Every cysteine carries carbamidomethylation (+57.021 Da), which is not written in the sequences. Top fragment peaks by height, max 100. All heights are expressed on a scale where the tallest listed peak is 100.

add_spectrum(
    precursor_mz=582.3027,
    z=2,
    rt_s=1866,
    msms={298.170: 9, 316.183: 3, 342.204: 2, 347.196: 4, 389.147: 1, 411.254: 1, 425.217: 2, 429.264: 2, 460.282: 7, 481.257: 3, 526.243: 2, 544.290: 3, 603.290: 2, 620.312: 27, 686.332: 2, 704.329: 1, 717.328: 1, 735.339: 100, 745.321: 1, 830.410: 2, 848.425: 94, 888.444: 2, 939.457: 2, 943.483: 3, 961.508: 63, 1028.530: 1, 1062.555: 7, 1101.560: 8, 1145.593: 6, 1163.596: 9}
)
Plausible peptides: {"TTLLDCLATR": 0.99}
Modifications: only the fixed ones
Molecular formula: C48H86N14O17S
Calculated monoisotopic mass: 1162.6016 Da
Mass error: -9.2 ppm
Explained intensity: 93%
Cleavages seen: 8 of 9
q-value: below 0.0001
Protein match: ABC transporter domain-containing protein (PDIGIT_LOCUS3732, A0A9W4U8C4)
Position in protein: 913-922
Observed mass: 1162.591 Da
Order not shown by the fragments: T9-R10
Interpreted peaks: 347.196 is y3, 460.282 is y4, 620.312 is y5, 735.339 is y6, 848.425 is y7, 961.508 is y8, 481.257 is y8²⁺, 1062.555 is y9, 316.183 is b3, 429.264 is b4, 544.290 is b5, 704.329 is b6, 888.444 is b8, 603.290 is y5-NH3, 717.328 is y6-H2O, 830.410 is y7-H2O, 943.483 is y8-H2O, 298.170 is b3-H2O, 411.254 is b4-H2O, 1163.596 is precursor, 389.147 is int(LDC)

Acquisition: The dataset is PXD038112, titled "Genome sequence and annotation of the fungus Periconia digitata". Organism(s): Periconia digitata. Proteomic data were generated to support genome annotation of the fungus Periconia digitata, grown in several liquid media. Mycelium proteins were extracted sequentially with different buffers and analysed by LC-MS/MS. Digest: trypsin. These spectra were measured on timsTOF Pro.